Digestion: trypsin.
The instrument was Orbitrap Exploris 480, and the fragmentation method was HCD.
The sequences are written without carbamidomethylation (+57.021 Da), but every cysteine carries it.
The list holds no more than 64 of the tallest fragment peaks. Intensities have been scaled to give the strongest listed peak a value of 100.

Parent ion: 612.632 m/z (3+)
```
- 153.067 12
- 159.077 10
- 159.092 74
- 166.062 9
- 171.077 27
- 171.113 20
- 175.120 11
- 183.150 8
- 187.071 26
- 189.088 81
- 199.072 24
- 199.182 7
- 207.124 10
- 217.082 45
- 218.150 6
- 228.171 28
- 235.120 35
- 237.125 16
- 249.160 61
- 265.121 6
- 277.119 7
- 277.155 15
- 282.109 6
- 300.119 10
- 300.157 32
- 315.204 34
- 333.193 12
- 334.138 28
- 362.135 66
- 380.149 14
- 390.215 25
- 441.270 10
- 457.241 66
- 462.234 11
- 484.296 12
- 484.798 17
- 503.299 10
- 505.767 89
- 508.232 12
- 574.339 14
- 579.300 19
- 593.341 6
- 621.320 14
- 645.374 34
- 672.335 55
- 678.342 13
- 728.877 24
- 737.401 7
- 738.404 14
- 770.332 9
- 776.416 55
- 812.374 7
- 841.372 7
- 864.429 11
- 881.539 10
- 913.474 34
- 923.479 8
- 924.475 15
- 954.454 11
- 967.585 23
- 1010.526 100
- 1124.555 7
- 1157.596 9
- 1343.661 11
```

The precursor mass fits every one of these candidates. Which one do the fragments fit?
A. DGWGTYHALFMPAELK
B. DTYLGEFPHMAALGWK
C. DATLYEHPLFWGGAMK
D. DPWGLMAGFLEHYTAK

B, i.e. DTYLGEFPHMAALGWK. b and y ion matches: 0 for A, 17 for B, 1 for C and 1 for D.

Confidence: 0.99
Fragment annotation:
* 159.077 = int GE-CO
* 159.092 = imm W
* 171.113 = int LG
* 187.071 = int GE
* 189.088 = a2
* 199.072 = b2-H2O
* 207.124 = int PH-CO
* 217.082 = b2
* 235.120 = int PH
* 237.125 = int TY-CO
* 249.160 = int YL-CO
* 265.121 = int TY
* 277.119 = int EF
* 277.155 = int YL
* 300.157 = int LGE
* 333.193 = y2
* 334.138 = int GEF
* 362.135 = b3-H2O
* 380.149 = b3
* 390.215 = y3
* 457.241 = y8^2
* 503.299 = y4
* 505.767 = y9^2
* 508.232 = int PHMAA
* 574.339 = y5
* 579.300 = y10^2
* 621.320 = int PHMAAL
* 645.374 = y6
* 672.335 = y12^2
* 728.877 = y13^2
* 776.416 = y7
* 913.474 = y8
* 1010.526 = y9
* 1157.596 = y10
* 1343.661 = y12